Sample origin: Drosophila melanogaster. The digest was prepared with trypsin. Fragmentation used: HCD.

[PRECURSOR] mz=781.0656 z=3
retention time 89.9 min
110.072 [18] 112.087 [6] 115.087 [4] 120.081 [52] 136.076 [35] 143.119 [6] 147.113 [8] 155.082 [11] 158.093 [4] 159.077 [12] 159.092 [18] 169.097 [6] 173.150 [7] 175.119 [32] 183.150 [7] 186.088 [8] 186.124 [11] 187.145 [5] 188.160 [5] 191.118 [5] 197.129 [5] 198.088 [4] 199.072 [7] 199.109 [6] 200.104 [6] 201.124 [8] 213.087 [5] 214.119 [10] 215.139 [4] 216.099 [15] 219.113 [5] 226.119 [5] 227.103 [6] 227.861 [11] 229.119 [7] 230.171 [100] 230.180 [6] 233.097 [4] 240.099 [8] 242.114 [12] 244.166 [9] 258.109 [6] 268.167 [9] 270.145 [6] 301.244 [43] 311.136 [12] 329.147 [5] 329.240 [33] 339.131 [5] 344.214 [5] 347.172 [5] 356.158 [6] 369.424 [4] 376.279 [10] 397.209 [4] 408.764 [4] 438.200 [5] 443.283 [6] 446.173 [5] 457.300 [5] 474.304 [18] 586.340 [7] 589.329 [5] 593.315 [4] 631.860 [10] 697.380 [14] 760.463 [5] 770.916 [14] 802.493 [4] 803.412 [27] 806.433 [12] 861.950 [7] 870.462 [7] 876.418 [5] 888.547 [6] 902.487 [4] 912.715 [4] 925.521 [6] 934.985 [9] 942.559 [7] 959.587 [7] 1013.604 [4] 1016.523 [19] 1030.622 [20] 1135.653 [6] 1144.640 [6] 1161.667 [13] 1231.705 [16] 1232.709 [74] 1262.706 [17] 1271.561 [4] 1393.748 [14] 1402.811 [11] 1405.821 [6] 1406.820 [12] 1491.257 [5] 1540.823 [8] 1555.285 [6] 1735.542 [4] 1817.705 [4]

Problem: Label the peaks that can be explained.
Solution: cleaved tag (230.171) | F immonium (120.081) | y1 (175.119) | y7 (1030.622) | y9 (1262.706) | y10 (1393.748) | y10 2+ (697.380) | y11 2+ (770.916) | y8 (1161.667) | b2 (159.077) | b3-H2O (242.114) | y12 2+ (806.433) | internal EQA-H2O (311.136) | y9 2+ (631.860) | y14 2+ (934.985) | y11 (1540.823) | y13 2+ (870.462) | y6-NH3 (942.559) | y13-NH3 2+ (861.950) | y6 (959.587) | R-NH3 immonium (112.087) | y5 (888.547) | y8-NH3 (1144.640) | b4-H2O (356.158) | internal EQA (329.147) | internal QAF (347.172) | y7-NH3 (1013.604) | y1-NH3 (158.093)

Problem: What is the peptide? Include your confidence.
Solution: SATNVEQAFMTMAAEIK[+229.1629]NR
Est. probability: 0.99

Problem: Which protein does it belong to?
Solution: FI01544p (Rab1, O18332), residues 157 to 175.

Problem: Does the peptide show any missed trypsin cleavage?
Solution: n = 1; after K17.

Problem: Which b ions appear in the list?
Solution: b2.